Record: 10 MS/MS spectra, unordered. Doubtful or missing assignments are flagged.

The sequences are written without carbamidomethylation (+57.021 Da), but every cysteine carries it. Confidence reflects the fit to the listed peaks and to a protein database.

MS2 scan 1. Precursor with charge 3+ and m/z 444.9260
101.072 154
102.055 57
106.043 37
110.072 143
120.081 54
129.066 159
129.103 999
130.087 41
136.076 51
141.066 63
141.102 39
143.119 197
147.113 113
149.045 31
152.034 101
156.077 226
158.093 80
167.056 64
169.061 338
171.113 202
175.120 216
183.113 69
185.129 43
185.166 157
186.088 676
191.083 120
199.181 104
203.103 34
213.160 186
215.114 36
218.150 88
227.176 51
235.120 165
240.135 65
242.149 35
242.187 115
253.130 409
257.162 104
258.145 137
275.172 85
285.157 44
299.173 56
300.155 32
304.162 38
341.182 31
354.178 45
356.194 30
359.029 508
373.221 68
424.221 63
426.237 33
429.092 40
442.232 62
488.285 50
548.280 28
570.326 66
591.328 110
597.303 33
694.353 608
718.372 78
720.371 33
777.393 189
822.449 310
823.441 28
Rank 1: GQVIIKPGSVTPH - confident, 99%
Mods: none
Elemental formula: C60H101N17O17
Protein: Elongation factor Tu (tuf2, A0ABY3Z539)
Peak labels: 186.09 (b2); 694.35 (y7); 253.13 (y2); 169.06 (b2-NH3); 822.45 (y8); 156.08 (y1); 235.12 (y2-H2O); 101.07 (immonium Q); 110.07 (immonium H); 257.16 (a3); 158.09 (a2); 442.23 (PGSVT internal); 354.18 (y3); 285.16 (b3); 597.30 (y6); 341.18 (PGSV internal)

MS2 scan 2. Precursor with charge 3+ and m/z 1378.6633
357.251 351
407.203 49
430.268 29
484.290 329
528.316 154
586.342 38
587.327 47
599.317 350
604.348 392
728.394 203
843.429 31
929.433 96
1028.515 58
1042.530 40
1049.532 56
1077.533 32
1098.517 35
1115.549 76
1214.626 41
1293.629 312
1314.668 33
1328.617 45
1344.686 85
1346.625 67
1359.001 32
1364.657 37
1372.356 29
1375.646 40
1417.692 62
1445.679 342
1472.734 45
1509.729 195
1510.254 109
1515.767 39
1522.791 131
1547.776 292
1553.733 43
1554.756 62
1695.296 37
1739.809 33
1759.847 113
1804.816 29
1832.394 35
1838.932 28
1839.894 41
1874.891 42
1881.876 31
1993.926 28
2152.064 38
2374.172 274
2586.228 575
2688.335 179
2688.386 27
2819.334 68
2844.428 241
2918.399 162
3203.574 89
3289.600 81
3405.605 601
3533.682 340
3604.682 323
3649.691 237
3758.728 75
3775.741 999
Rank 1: RVLDDSNEGCLSVPGAYAELARPDYAVVSGQDAEGNPIK with an M+1 precursor - probable, 90%
Mods: only the fixed ones
Elemental formula: C176H278N50O63S
Protein: Peptide deformylase (def1, A0ABY3YYM1)
Peak labels: 3405.61 (b32); 2586.23 (b24); 357.25 (y3); 599.32 (b5); 1445.68 (b13); 484.29 (b4); 1293.63 (b24²⁺); 1547.78 (y15); 2374.17 (b22); 3649.69 (y35); 728.39 (y7); 1509.73 (b28²⁺); 2688.34 (y26); 528.32 (y5); 1759.85 (y17); 929.43 (b8); 1344.69 (y26²⁺); 1115.55 (y11); 3758.73 (b36-H2O); 1346.63 (b12); 1028.52 (y10); 1098.52 (y11-NH3); 843.43 (y8); 1372.36 (p-H2O³⁺); 1993.93 (b38²⁺)

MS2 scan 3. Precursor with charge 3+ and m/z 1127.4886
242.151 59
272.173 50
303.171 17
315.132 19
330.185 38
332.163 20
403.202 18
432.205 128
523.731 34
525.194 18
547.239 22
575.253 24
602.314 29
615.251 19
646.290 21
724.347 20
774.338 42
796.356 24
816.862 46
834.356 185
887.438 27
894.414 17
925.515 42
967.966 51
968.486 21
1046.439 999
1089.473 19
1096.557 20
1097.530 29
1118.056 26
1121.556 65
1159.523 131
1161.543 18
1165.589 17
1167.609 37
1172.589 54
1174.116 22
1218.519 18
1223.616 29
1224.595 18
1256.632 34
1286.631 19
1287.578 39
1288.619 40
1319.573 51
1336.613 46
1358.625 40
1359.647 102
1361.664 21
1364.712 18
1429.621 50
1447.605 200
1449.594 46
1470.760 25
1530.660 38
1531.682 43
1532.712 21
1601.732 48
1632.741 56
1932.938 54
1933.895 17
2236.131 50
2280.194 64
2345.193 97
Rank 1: ISFWCSNGHETQPSFAGDAQIPDTWDCPR with an M+1 precursor - confident, 99%
Mods: only the fixed ones
Elemental formula: C147H207N41O48S2
Protein: RNA polymerase-binding protein RbpA (rbpA2, A0ABY3Z8Q0)
Peak labels: 1046.44 (y8); 1447.61 (b12); 834.36 (y6); 1159.52 (y9); 432.21 (y3); 242.15 (QI internal); 1319.57 (b11); 272.17 (y2); 1429.62 (b12-H2O); 1601.73 (y14); 1358.63 (y11); 1287.58 (y10); 1530.66 (y13); 330.19 (b3-H2O); 523.73 (y8²⁺); 575.25 (PSFAGD internal); 547.24 (y4); 332.16 (PSF internal); 315.13 (DAQ internal); 1089.47 (b9); 1218.52 (b10); 403.20 (PSFA internal)

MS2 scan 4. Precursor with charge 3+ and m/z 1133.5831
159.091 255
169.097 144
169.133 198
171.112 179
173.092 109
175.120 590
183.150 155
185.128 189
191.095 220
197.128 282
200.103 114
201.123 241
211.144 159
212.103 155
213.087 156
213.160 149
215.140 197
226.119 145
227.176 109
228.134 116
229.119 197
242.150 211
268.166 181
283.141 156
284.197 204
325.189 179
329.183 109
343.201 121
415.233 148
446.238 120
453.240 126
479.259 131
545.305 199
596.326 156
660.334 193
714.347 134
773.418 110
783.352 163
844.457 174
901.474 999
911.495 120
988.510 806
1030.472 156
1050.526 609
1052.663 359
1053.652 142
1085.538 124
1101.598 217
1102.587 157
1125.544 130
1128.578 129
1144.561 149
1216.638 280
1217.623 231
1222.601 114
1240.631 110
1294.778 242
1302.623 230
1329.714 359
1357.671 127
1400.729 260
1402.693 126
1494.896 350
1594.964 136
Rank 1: LQPAGEDFTATASLPVAGATVALDLSGAIDVAAER with an M+1 precursor - probable, 90%
Mods: none
Elemental formula: C148H241N39O52
Protein: Valine--tRNA ligase (valS, A0ABY3Z8G7)
Peak labels: 901.47 (y9); 988.51 (y10); 175.12 (y1); 1329.71 (y13); 1216.64 (y12); 1400.73 (y14); 1101.60 (y11); 242.15 (b2); 284.20 (VAL internal); 545.31 (y5); 660.33 (y6); 268.17 (PVA internal); 325.19 (PVAG internal); 844.46 (y8); 226.12 (PAG internal); 1402.69 (b14); 343.20 (ATVA internal); 446.24 (y4); 228.13 (VAG internal); 200.10 (AGA internal); 773.42 (y7); 329.18 (GATV internal)

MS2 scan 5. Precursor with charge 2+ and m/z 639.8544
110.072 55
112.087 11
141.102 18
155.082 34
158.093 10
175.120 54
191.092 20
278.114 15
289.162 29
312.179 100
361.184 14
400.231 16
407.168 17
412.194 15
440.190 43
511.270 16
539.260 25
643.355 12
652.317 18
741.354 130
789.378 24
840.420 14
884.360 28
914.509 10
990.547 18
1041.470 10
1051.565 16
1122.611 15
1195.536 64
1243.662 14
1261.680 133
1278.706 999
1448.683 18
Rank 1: RAHGAGIVVEGGR - probable, 90%
Mods: none
Elemental formula: C53H91N21O16
Protein: GMP reductase (guaB3, A0ABY3ZAC7)
Peak labels: 1278.71 (p); 110.07 (immonium H); 175.12 (y1); 289.16 (y3); 990.55 (b10); 1051.57 (y11); 1122.61 (y12); 112.09 (immonium R-NH3); 158.09 (y1-NH3); 914.51 (y10)

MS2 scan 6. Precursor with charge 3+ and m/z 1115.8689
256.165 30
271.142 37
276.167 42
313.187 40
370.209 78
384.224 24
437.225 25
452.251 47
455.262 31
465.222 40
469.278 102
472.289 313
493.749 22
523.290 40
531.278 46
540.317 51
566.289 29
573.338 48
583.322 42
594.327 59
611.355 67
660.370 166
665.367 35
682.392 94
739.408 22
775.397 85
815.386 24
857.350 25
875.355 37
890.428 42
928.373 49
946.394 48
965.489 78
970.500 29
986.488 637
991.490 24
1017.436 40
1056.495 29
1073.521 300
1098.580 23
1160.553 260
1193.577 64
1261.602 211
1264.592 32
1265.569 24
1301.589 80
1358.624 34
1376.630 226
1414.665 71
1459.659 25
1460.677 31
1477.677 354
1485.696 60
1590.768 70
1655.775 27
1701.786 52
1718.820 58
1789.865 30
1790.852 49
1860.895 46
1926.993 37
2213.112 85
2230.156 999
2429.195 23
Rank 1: GVVNVAAAGN[+0.9840]SNMDLAAAQLTDTSSPNDSTPVTR - possible, 50%; GVVNVAAAGNSN[+0.9840]MDLAAAQLTDTSSPNDSTPVTR - possible, 45%
Protein: Thermophilic serine proteinase (SRIMR7_31970, A0ABY3Z8Z8)
Peak labels (best match): 986.49 (y9); 1477.68 (y14); 472.29 (y4); 1073.52 (y10); 1160.55 (y11); 1376.63 (y13); 1261.60 (y12); 660.37 (y6); 469.28 (b5); 682.39 (b8); 775.40 (y7); 1301.59 (b14); 370.21 (b4); 1414.67 (b15); 1590.77 (y15); 611.36 (b7); 1485.70 (b16); 594.33 (b7-NH3); 1718.82 (y16); 1701.79 (y16-NH3); 540.32 (b6); 573.34 (y5); 452.25 (b5-NH3); 1860.90 (y18); 276.17 (y2); 313.19 (VVN internal); 523.29 (b6-NH3); 271.14 (AAQ internal); 665.37 (b8-NH3); 1358.62 (y13-H2O); 455.26 (y4-NH3); 256.17 (b3); 1789.87 (y17); 1056.50 (y10-NH3); 1459.66 (y14-H2O); 384.22 (VNVA internal); 739.41 (b9); 493.75 (y9²⁺)

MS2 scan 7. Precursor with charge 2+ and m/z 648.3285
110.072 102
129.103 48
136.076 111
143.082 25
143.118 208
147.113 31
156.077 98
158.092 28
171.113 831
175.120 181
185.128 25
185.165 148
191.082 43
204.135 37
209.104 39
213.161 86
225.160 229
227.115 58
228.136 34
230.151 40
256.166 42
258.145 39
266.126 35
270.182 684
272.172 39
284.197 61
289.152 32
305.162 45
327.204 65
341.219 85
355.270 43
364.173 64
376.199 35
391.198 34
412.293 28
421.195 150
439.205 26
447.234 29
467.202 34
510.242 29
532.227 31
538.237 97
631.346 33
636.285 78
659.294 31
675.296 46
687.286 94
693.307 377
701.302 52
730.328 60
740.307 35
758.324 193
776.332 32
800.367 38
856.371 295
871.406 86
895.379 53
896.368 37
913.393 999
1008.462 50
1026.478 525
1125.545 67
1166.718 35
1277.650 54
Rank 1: VAVLGYGSQGHAH - confident, 99%
Mods: none
Elemental formula: C57H86N18O17
Protein: Ketol-acid reductoisomerase (NADP(+)) (ilvC, A0ABY3YYL1)
Peak labels: 913.39 (y9); 171.11 (b2); 270.18 (b3); 1026.48 (y10); 693.31 (y7); 856.37 (y8); 143.12 (a2); 421.20 (y4); 185.17 (VL-CO internal); 136.08 (immonium Y); 110.07 (immonium H); 156.08 (y1); 213.16 (VL internal); 341.22 (AVLG internal); 636.29 (y6); 1125.55 (y11); 364.17 (y3); 284.20 (AVL internal); 227.12 (y2); 895.38 (y9-H2O); 1008.46 (y10-H2O); 675.30 (y7-H2O); 209.10 (y2-H2O); 896.37 (y9-NH3); 266.13 (GHA internal); 391.20 (LGYG internal); 532.23 (y5-NH3)

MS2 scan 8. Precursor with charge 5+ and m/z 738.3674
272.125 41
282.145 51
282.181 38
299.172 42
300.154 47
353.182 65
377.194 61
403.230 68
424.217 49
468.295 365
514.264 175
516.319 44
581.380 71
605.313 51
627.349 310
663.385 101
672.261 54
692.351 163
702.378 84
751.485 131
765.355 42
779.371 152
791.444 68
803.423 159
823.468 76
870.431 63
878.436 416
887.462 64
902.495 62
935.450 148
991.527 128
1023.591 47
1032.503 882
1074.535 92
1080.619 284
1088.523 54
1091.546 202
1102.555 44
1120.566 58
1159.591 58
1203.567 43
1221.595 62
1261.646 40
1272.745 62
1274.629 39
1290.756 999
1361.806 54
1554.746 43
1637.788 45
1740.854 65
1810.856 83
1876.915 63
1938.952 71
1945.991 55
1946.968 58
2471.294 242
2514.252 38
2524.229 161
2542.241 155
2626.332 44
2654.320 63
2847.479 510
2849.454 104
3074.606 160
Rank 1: RVEELPYSQTDFHHAKPIYETLPGWSEDITK with an M+1 precursor - probable, 90%
Mods: none
Elemental formula: C168H248N42O52
Protein: Adenylosuccinate synthetase (purA2, A0ABY3Z3R6)
Peak labels: 1032.50 (y9); 878.44 (y7); 627.35 (b5); 514.26 (b4); 692.35 (y6); 2524.23 (b21-H2O); 2542.24 (b21); 935.45 (y8); 1810.86 (b15); 1938.95 (b16); 887.46 (b7); 870.43 (b7-NH3); 672.26 (PGWSED internal); 605.31 (y5); 1102.56 (b9); 2514.25 (a21)

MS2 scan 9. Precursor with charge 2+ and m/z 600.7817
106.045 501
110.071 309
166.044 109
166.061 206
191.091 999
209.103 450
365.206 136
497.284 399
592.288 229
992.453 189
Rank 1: AHSGQVCSAGAR - possible, 45%
Peak labels: 191.09 (b2-H2O); 209.10 (b2); 110.07 (immonium H); 992.45 (y10)

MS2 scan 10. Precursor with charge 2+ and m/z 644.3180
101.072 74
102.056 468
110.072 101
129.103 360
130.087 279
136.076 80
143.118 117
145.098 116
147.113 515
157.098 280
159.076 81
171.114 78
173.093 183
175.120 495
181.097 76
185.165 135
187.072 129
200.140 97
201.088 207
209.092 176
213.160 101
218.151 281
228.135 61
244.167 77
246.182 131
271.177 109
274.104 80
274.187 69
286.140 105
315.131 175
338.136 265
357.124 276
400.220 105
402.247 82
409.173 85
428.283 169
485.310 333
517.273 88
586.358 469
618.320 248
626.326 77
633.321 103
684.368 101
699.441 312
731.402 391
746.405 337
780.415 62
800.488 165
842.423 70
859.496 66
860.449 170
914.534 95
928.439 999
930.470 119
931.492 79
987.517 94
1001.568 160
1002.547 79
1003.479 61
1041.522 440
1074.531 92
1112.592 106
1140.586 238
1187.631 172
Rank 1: EPEAELTDQVR with an M+1 precursor - confident, 99%
Mods: none
Elemental formula: C53H87N15O22
Protein: HTH-type transcriptional regulator MtrR (mtrR, A0ABY3Z0N8)
Peak labels: 175.12 (y1); 102.06 (a1); 731.40 (y6); 338.14 (b3-H2O); 618.32 (y5); 209.09 (b2-H2O); 860.45 (y7); 517.27 (y4); 409.17 (b4-H2O); 402.25 (y3); 931.49 (y8); 101.07 (immonium Q); 274.19 (y2)

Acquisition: This one is from Streptomyces rimosus subsp. rimosus. Digestion: trypsin. The experiment used Q Exactive HF as its mass spectrometer. Multiply charged fragments may be listed at their singly charged m/z, since the data were charge-deconvoluted.